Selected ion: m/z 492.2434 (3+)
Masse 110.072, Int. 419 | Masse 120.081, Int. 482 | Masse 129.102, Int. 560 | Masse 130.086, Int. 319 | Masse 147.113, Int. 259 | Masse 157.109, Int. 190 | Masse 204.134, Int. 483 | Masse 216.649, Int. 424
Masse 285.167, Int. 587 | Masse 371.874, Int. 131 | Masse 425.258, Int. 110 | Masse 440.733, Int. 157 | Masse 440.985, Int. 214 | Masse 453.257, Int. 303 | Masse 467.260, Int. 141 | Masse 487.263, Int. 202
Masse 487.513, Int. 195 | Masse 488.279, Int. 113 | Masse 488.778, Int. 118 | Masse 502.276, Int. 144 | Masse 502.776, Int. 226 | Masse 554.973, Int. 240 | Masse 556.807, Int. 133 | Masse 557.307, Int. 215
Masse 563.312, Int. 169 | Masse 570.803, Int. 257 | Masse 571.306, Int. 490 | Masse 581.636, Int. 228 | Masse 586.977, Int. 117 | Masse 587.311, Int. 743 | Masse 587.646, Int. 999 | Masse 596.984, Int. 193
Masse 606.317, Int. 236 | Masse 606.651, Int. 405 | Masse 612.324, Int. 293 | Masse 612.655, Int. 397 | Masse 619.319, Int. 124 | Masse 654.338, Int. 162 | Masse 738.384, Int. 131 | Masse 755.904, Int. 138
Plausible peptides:
1. EGGENIRVTEENK: 60%
Observed mass: 1473.708 Da
Assignments: 129.10 [y1-H2O], 130.09 [y1-NH3], 147.11 [y1]

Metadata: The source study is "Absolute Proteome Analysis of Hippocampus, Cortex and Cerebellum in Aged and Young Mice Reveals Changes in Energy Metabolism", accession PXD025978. Species of origin: Mus musculus. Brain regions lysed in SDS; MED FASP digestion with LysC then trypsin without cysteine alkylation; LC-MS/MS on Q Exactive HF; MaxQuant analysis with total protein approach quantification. Sample conditions: strain: C57BL/10J; extract: SDS lysate, MED FASP LysC and trypsin digest. Protease for the digest: trypsin. Spectra were recorded on Q Exactive HF using HCD fragmentation.